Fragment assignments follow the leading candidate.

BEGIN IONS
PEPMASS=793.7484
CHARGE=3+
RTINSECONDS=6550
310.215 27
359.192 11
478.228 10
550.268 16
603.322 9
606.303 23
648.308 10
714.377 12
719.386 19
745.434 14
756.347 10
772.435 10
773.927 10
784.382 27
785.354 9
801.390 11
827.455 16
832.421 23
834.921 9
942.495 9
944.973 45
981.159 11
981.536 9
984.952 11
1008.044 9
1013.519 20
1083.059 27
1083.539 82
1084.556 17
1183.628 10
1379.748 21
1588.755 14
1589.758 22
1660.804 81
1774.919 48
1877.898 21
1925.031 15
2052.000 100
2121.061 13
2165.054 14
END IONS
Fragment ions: none
Top candidate: not identified
Neutral mass: 2378.223 Da

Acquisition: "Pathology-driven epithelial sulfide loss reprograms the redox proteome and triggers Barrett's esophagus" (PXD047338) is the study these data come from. Species: Homo sapiens. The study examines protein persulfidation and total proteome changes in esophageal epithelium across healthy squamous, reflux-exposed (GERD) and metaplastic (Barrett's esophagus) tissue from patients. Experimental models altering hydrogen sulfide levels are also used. Experimental condition: material: esophageal biopsy. Cleavage enzyme: trypsin. The experiment used timsTOF Pro 2 as its mass spectrometer.